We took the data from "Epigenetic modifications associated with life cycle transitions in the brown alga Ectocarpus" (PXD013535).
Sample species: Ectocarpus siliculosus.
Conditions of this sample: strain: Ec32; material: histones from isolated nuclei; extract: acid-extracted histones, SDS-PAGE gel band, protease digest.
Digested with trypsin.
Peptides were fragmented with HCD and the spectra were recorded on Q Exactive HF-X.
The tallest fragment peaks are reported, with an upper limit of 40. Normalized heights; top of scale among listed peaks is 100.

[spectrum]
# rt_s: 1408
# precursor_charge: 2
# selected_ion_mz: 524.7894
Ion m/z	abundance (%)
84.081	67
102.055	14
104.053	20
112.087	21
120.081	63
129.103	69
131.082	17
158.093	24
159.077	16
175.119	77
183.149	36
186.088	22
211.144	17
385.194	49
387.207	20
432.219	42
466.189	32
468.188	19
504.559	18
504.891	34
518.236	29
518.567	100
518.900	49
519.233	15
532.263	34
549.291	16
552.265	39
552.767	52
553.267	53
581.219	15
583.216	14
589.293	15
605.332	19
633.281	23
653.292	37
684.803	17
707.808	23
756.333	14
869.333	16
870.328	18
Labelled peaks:
ion	m/z
y5	605.332
y1-H2O	129.103
imm. K-NH3	84.081
imm. M	104.053
Best candidate: KTVDPM[Oxidation]TLK [0.60]
Observed mass: 1047.564 Da